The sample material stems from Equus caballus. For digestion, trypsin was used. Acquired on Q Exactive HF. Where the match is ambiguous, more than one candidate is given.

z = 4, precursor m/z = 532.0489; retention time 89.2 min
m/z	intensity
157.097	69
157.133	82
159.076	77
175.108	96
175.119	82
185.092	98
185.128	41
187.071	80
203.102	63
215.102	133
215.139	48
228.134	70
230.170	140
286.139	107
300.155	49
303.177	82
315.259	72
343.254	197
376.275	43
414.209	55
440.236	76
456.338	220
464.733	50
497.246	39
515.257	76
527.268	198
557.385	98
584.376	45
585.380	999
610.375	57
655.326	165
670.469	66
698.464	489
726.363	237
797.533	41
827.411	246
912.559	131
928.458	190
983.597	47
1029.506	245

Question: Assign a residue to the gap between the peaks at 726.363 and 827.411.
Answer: Gap of 101.048 observed, consistent with residue mass 101.048 for threonine (T).

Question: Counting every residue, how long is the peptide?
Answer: Length: 17 residues.

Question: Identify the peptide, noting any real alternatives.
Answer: (+229.16)-IIEIVDAITTTAQSHQR
Probability correct: 0.99

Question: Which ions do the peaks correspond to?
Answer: y1 at 175.119; y2 at 303.177; y3 at 440.236; y4 at 527.268; y5 at 655.326; y6 at 726.363; y7 at 827.411; y7²⁺ at 414.209; y8 at 928.458; y8²⁺ at 464.733; y9 at 1029.506; y9²⁺ at 515.257; b1 at 343.254; b2 at 456.338; b3 at 585.380; b4 at 698.464; b5 at 797.533; b6 at 912.559; b7 at 983.597; a1 at 315.259; a3 at 557.385; a4 at 670.469; int(AI-CO) at 157.133; int(DA-CO) at 159.076; int(TT-CO) at 175.108; int(TT-H2O) at 185.092; int(AI) at 185.128; int(DA) at 187.071; int(TT) at 203.102; int(VD) at 215.102; int(IT) at 215.139; int(VDA) at 286.139; int(DAI) at 300.155; tag ion at 230.170

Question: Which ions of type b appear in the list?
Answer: b1, b2, b3, b4, b5, b6 and b7.

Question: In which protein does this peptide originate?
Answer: ATP-dependent 6-phosphofructokinase, muscle type (PFKM, Q867C9), residues 185 to 201.